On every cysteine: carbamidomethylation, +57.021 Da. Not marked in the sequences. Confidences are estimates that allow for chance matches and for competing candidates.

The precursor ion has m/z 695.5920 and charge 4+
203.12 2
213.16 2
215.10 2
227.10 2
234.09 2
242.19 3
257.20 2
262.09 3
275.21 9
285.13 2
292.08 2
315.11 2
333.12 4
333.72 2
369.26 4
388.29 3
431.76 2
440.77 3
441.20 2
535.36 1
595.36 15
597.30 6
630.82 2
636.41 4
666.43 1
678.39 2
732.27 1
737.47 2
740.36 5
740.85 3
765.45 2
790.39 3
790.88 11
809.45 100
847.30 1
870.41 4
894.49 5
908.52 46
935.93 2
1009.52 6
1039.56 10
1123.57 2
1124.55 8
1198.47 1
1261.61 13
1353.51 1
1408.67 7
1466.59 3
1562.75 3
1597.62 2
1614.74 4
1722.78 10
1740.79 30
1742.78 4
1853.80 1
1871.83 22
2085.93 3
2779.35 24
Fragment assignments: 275.21 -> y2 +KK, 388.29 -> y3 +L, 535.36 -> y4 +F, 636.41 -> y5 +T, 765.45 -> y6 +E, 894.49 -> y7 +E, 1009.52 -> y8 +N(+0.98), 1124.55 -> y9 +D, 1261.61 -> y10 +H, 1408.67 -> y11 +F, 740.36 -> y12++ +A, 790.88 -> y13++ +T, 1740.79 -> y14 +C, 1871.83 -> y15 +M, 2085.93 -> y17 +DV, 213.16 -> b2 +LV, 369.26 -> b3 +R, 595.36 -> b5 +PE, 809.45 -> b7 +VD, 908.52 -> b8 +V, 1039.56 -> b9 +M, 257.20 -> y2-H2O, 1562.75 -> y13-H2O, 1722.78 -> y14-H2O, 1853.80 -> y15-H2O, 2779.35 -> precursor, 215.10 -> int VD, 227.10 -> int PE, 234.09 -> int CT-CO, 242.19 -> int LK, 262.09 -> int CT, 285.13 -> int FH, 292.08 -> int MC, 315.11 -> int CTA-H2O, 333.12 -> int CTA, 441.20 -> int PEVD
Top candidate: LVRPEVDVMCTAFHDN(+0.98)EETFLKK (confidence 99%)
Formula: C122H191N31O39S2
Error: +1.2 ppm
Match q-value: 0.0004
Organism: Homo sapiens
Residues whose order the peaks leave open: L1-V2, P4-E5

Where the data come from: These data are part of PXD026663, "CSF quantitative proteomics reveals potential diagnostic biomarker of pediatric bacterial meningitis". The sample material stems from Homo sapiens. Conditions of this sample: material: cerebrospinal fluid. Digested with trypsin. Note that the instrument was Q Exactive. Processing: isotope clusters collapsed and converted to charge 1; other peaks left as measured.